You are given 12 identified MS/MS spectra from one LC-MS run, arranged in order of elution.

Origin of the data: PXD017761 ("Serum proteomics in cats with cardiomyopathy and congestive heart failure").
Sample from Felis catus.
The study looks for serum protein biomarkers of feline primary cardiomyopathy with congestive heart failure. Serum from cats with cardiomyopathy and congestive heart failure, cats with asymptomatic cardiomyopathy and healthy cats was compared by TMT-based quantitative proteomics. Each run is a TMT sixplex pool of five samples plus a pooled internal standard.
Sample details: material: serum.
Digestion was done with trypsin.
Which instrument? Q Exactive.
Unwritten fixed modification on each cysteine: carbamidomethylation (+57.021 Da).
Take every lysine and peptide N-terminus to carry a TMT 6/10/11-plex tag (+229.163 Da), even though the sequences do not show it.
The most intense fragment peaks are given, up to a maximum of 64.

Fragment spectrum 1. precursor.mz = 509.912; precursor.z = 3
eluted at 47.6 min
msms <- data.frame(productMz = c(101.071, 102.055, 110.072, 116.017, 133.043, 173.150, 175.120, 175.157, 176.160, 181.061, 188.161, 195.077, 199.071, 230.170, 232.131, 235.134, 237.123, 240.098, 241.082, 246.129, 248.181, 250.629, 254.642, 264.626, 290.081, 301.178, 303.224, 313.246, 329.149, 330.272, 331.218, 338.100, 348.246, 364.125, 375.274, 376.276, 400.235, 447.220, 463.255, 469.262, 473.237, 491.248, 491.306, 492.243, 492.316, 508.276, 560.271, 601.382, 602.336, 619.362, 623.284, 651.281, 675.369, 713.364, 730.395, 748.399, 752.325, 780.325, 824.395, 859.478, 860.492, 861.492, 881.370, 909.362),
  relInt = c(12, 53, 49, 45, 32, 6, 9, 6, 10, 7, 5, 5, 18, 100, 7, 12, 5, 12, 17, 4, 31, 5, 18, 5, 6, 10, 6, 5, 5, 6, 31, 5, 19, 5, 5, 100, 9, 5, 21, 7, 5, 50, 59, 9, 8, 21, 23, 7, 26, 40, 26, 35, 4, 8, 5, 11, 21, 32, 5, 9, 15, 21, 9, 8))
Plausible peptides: {"TCCEEQDK": "99%"}
Assigned peaks:
376.276: y1
491.306: y2
619.362: y3
748.399: y4
331.218: b1
491.248: b2
651.281: b3
780.325: b4
909.362: b5
602.336: y3-17
301.178: y3-18^2+
730.395: y4-18
473.237: b2-18
303.224: a1
463.255: a2
623.284: a3
752.325: a4
881.370: a5
101.071: immonium Q
102.055: immonium E
133.043: immonium C(cam)
230.170: whole tag

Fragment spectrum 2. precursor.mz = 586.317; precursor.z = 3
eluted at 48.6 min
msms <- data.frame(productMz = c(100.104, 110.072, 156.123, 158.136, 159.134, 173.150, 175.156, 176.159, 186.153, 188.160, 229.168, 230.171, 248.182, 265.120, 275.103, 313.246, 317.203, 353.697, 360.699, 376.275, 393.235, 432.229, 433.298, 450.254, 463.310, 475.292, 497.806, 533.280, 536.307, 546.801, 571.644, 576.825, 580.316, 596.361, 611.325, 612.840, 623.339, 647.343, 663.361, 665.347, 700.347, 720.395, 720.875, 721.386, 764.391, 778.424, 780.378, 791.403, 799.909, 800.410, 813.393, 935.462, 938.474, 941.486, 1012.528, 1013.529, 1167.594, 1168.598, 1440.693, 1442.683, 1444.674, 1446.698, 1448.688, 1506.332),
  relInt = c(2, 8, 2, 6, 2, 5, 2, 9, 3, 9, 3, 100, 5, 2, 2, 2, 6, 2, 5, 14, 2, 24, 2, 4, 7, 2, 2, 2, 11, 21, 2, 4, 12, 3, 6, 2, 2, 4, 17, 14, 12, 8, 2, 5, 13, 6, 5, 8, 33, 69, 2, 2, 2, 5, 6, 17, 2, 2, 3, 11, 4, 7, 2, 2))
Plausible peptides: {"SDTSKDECK": "99%"}
Assigned peaks:
376.275: y1
536.307: y2
665.347: y3
780.378: y4
612.840: y6^2+
663.361: y7^2+
720.875: y8^2+
317.203: b1
432.229: b2
533.280: b3
546.801: b6^2+
611.325: b7^2+
647.343: y3-18
580.316: precursor-18^3+
230.171: whole tag

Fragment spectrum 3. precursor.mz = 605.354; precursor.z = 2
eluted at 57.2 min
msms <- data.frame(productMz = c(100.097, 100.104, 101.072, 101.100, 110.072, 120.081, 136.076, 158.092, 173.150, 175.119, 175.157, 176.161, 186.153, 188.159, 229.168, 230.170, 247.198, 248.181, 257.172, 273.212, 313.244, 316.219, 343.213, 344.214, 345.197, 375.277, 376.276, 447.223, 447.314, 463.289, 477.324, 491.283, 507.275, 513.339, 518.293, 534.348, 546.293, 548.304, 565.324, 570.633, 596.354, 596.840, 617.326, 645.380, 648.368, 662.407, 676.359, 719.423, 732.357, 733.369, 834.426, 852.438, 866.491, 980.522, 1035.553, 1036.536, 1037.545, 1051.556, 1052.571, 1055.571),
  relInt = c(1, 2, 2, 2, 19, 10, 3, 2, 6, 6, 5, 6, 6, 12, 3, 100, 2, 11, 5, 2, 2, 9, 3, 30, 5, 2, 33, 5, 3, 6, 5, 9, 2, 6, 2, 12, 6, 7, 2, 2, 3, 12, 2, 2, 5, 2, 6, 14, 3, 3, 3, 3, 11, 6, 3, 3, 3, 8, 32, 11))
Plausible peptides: {"NFGQGTK": "99%"}
Assigned peaks:
376.276: y1
477.324: y2
534.348: y3
662.407: y4
719.423: y5
866.491: y6
344.214: b1
491.283: b2
548.304: b3
676.359: b4
733.369: b5
834.426: b6
645.380: y4-17
316.219: a1
463.289: a2
648.368: a4
596.354: precursor-18^2+
596.840: precursor-17^2+
101.072: immonium Q
120.081: immonium F
230.170: whole tag

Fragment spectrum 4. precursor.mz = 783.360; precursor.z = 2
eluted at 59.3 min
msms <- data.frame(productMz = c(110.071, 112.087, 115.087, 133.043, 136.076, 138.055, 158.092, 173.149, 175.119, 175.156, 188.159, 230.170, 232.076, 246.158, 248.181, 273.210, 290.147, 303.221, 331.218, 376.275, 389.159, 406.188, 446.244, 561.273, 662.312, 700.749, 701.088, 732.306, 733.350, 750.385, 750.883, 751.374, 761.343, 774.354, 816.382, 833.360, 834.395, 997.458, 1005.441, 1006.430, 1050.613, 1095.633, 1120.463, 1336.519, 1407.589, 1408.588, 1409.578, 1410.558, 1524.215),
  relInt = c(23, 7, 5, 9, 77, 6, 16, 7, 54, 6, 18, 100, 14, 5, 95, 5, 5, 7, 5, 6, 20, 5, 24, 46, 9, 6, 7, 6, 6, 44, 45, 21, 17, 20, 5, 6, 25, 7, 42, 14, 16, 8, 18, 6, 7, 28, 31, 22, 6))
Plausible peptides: {"TDDTATYYCAR": "99%"}
Assigned peaks:
175.119: y1
246.158: y2
406.188: y3
732.306: y5
833.360: y6
1005.441: y8
1120.463: y9
331.218: b1
446.244: b2
561.273: b3
662.312: b4
733.350: b5
834.395: b6
997.458: b7
158.092: y1-17
389.159: y3-17
816.382: b6-18
303.221: a1
774.354: precursor-18^2+
232.076: int(CA)
112.087: immonium R-17
133.043: immonium C(cam)
136.076: immonium Y
230.170: whole tag

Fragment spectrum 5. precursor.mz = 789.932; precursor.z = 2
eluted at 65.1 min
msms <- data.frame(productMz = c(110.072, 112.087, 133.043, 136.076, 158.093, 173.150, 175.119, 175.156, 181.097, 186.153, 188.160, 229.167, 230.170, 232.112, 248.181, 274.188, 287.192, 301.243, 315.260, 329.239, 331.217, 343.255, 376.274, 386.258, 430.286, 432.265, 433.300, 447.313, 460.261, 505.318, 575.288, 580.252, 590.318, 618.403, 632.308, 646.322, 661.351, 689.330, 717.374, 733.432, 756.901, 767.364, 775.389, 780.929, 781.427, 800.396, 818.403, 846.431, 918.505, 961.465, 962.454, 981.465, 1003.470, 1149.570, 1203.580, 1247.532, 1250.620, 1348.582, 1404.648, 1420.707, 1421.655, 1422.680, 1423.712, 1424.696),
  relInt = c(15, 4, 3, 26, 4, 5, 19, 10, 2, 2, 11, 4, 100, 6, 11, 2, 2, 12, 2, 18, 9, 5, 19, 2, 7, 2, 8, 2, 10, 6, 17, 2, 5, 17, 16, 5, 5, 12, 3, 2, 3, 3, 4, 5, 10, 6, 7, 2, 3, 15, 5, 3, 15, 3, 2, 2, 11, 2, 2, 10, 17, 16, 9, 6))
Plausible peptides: {"VTCANADLEK": "99%"}
Assigned peaks:
376.274: y1
505.318: y2
618.403: y3
733.432: y4
918.505: y6
1149.570: y8
575.288: y8^2+
1250.620: y9
329.239: b1
430.286: b2
590.318: b3
661.351: b4
775.389: b5
846.431: b6
961.465: b7
1203.580: b9
301.243: a1
780.929: precursor-18^2+
781.427: precursor-17^2+
133.043: immonium C(cam)
230.170: whole tag

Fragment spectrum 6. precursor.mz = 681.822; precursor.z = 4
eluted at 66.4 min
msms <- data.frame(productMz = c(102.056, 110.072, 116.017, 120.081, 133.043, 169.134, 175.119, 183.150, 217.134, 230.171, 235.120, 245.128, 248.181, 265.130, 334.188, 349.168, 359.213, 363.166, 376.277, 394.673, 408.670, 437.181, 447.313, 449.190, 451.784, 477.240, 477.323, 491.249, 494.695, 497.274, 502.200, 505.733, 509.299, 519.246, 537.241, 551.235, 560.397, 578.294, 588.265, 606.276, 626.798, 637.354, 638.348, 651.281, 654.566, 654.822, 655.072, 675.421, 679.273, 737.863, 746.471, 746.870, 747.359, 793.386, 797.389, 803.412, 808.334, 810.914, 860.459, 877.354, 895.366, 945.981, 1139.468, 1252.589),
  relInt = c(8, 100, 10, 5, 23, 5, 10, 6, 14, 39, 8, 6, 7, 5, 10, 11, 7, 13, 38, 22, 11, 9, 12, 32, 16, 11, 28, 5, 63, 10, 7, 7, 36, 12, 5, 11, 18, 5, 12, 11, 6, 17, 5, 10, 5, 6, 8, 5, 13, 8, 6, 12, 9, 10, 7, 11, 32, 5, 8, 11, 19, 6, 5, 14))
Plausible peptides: {"SCESDSPFPVHPGTAECCTK": "99%"}
Assigned peaks:
376.277: y1
477.323: y2
637.354: y3
797.389: y4
1252.589: y9
626.798: y9^2+
793.386: y12^2+
606.276: b3
808.334: b5
895.366: b6
588.265: b3-18
877.354: b6-18
334.188: int(PVH)
102.056: immonium E
110.072: immonium H
120.081: immonium F
133.043: immonium C(cam)
230.171: whole tag

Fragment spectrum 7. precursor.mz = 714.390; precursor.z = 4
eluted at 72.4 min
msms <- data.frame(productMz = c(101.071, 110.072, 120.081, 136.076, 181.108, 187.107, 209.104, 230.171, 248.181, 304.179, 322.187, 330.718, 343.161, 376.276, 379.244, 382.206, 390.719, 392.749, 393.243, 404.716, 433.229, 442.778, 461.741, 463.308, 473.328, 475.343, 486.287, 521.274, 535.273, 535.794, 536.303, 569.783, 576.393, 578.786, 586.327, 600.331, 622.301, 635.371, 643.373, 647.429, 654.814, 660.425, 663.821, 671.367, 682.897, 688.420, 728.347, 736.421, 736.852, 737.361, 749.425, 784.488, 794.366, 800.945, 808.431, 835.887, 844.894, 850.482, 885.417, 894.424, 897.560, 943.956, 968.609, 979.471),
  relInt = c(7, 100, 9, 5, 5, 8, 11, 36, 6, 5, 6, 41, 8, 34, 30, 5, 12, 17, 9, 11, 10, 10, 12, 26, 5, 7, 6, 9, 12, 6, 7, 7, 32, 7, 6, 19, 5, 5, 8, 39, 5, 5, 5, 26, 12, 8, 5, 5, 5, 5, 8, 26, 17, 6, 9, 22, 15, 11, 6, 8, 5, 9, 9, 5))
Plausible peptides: {"QQNAHGGFSSTQDTVVALHALSK": "99%"}
Assigned peaks:
376.276: y1
463.308: y2
576.393: y3
647.429: y4
784.488: y5
392.749: y5^2+
897.560: y6
968.609: y7
486.287: b2
600.331: b3
671.367: b4
808.431: b5
404.716: b5^2+
433.229: b6^2+
461.741: b7^2+
535.273: b8^2+
578.786: b9^2+
622.301: b10^2+
736.852: b12^2+
794.366: b13^2+
844.894: b14^2+
894.424: b15^2+
943.956: b16^2+
979.471: b17^2+
682.897: y11-18^2+
569.783: b9-18^2+
663.821: b11-18^2+
728.347: b12-17^2+
835.887: b14-18^2+
885.417: b15-18^2+
643.373: a4
181.108: int(AH-28)
209.104: int(AH)
322.187: int(ALH)
101.071: immonium Q
110.072: immonium H
120.081: immonium F
230.171: whole tag
737.361: b12^2+ M+1

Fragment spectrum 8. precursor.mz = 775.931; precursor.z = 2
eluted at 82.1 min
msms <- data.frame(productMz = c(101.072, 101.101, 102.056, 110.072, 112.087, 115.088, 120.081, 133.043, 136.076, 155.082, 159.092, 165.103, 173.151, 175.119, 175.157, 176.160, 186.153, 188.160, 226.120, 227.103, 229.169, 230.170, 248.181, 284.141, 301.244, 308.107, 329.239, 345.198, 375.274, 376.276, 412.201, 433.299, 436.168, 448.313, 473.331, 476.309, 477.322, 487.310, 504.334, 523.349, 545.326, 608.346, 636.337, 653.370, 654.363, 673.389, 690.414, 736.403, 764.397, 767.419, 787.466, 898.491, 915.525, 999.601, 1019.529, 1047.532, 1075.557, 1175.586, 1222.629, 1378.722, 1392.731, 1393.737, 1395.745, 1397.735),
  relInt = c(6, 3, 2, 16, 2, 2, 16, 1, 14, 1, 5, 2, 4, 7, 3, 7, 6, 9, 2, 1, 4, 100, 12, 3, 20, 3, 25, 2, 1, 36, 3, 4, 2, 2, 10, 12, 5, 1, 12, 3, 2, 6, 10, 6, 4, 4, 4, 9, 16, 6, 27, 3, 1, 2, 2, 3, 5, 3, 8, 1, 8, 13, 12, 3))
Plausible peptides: {"VFCQPWQK": "99%"}
Assigned peaks:
376.276: y1
504.334: y2
690.414: y3
787.466: y4
915.525: y5
1075.557: y6
1222.629: y7
329.239: b1
476.309: b2
636.337: b3
764.397: b4
1047.532: b6
1175.586: b7
487.310: y2-17
673.389: y3-17
898.491: y5-17
301.244: a1
448.313: a2
608.346: a3
736.403: a4
1019.529: a6
767.419: precursor-17^2+
226.120: int(QP)
284.141: int(PW)
308.107: int(FC)
412.201: int(QPW)
436.168: int(FCQ)
101.072: immonium Q
120.081: immonium F
133.043: immonium C(cam)
159.092: immonium W
230.170: whole tag

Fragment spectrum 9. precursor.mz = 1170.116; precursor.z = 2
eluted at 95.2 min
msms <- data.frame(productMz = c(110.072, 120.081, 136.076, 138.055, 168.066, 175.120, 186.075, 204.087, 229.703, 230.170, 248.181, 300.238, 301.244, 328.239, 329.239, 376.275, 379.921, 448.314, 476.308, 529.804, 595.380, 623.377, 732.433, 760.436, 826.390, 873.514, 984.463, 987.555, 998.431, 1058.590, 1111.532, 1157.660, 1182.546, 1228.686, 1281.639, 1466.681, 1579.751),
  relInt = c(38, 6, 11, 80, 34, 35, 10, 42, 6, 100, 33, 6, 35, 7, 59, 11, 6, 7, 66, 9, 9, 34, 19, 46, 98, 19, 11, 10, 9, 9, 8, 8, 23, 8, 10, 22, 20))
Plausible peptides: {"VFFHLNAVALGDGGLYTCR": "99%"}
Assigned peaks:
175.120: y1
826.390: y7
998.431: y9
1111.532: y10
1182.546: y11
1281.639: y12
1466.681: y14
329.239: b1
476.308: b2
623.377: b3
760.436: b4
873.514: b5
987.555: b6
1058.590: b7
1157.660: b8
1228.686: b9
301.244: a1
448.314: a2
595.380: a3
732.433: a4
110.072: immonium H
120.081: immonium F
136.076: immonium Y
230.170: whole tag

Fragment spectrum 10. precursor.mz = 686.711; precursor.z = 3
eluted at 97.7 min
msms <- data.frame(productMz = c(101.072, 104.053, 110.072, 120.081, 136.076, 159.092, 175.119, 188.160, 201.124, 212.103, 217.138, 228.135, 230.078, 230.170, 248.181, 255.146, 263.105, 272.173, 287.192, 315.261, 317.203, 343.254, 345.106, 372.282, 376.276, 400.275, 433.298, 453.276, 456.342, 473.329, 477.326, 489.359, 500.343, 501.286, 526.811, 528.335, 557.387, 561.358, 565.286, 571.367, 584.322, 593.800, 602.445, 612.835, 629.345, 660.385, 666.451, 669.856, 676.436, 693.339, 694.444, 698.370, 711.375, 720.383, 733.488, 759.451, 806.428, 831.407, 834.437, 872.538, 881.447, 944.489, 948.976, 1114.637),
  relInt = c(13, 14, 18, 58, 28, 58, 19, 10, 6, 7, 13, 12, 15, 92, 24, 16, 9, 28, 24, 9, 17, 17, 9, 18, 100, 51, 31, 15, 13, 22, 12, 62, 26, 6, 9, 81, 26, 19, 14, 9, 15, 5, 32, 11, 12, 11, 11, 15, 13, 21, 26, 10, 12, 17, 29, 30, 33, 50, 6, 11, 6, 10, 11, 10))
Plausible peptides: {"SPSQSDINQIVQFLPR": "99%"}
Assigned peaks:
175.119: y1
272.173: y2
660.385: y5
759.451: y6
872.538: y7
1114.637: y9
317.203: b1
501.286: b3
629.345: b4
831.407: b6
944.489: b7
255.146: y2-17
698.370: b5-18
101.072: immonium Q
120.081: immonium F
230.170: whole tag

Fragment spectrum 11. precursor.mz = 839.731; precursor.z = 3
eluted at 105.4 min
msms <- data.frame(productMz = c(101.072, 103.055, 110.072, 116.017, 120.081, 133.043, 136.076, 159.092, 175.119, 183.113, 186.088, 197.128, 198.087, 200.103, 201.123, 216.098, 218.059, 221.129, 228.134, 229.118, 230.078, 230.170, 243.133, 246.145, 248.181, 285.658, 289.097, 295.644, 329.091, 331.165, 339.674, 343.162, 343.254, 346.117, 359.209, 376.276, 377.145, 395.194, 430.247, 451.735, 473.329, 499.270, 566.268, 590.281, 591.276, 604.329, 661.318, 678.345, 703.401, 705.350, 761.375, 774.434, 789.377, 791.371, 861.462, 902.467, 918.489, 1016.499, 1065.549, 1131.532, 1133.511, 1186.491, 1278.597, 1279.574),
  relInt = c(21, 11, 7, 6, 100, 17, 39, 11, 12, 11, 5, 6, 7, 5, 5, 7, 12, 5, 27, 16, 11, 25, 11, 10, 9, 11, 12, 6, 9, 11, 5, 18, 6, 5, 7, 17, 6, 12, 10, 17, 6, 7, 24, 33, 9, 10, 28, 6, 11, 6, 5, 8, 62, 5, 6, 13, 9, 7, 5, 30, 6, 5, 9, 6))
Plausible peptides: {"EACAQLNDFLEVYGSQGCQV": "90%"}
Assigned peaks:
246.145: y2
359.209: b1
430.247: b2
590.281: b3
661.318: b4
789.377: b5
902.467: b6
1016.499: b7
1131.532: b8
1278.597: b9
228.134: y2-18
229.118: y2-17
186.088: int(QG)
198.087: int(SQ-18)
200.103: int(AQ)
216.098: int(SQ)
218.059: int(GC)
230.078: int(ND)
243.133: int(LE)
289.097: int(CQ)
343.162: int(LND)
346.117: int(QGC)
377.145: int(NDF)
101.072: immonium Q
120.081: immonium F
133.043: immonium C(cam)
136.076: immonium Y
230.170: whole tag

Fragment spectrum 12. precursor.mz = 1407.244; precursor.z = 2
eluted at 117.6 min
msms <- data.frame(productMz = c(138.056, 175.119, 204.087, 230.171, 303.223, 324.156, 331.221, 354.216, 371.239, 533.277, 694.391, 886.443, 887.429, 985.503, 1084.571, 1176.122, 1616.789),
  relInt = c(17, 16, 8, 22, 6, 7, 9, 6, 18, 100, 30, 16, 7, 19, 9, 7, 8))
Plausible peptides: {"TSDPAGQVVIACLVQGFFPPEPVR": "90%"}
Assigned peaks:
175.119: y1
371.239: y3
694.391: y6
331.221: b1
533.277: b3
886.443: b7
985.503: b8
1084.571: b9
354.216: y3-17
303.223: a1
324.156: int(PPE)
230.171: whole tag